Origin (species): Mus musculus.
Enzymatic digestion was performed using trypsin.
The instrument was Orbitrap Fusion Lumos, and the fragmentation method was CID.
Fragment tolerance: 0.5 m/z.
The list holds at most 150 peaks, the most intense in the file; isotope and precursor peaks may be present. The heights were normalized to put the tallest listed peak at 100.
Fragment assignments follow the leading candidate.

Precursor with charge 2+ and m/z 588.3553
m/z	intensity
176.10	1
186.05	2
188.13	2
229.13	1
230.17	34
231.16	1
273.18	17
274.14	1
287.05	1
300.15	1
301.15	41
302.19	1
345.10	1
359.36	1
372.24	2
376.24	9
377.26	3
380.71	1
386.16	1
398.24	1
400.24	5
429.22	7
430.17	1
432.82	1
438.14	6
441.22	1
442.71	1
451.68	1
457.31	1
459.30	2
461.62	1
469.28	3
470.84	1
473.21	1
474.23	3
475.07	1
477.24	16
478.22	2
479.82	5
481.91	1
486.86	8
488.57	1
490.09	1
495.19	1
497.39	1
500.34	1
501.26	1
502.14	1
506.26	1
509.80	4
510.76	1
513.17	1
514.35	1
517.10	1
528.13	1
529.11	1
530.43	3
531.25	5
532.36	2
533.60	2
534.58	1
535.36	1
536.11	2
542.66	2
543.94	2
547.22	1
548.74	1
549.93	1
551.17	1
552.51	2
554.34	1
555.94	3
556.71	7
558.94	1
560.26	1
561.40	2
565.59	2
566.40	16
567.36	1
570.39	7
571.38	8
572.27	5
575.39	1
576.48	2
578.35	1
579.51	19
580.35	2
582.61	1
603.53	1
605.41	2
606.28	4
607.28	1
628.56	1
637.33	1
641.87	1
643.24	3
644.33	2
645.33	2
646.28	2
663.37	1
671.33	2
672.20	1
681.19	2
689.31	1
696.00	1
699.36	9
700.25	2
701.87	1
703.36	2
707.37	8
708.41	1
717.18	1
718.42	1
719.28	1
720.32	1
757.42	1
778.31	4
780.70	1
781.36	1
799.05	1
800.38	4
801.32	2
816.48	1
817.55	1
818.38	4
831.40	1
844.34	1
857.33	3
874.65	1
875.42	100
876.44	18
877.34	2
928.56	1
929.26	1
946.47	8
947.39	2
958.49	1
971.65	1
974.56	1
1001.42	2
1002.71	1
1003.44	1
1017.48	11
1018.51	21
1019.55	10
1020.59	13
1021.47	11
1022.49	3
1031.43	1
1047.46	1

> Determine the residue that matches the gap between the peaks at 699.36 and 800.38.
Measured gap 101.02 versus residue mass 101.05: a match to threonine (T).

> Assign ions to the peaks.
m/z 273.18: a(1)
m/z 301.15: b(1)
m/z 376.24: y(1)
m/z 377.26: y(1) 13C
m/z 469.28: b(3)
m/z 477.24: y(2)
m/z 478.22: y(2) 13C
m/z 570.39: b(4)
m/z 579.51: precursor-18^2+
m/z 606.28: y(3)
m/z 607.28: y(3) 13C
m/z 671.33: a(5)
m/z 699.36: b(5)
m/z 700.25: b(5) 13C
m/z 707.37: y(4)
m/z 708.41: y(4) 13C
m/z 800.38: b(6)
m/z 801.32: b(6) 13C
m/z 875.42: y(6)
m/z 876.44: y(6) 13C

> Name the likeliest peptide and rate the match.
[+229.1629]-APATETK[+229.1629] (prob. 99%)

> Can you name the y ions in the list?
y1, y2, y3, y4 and y6.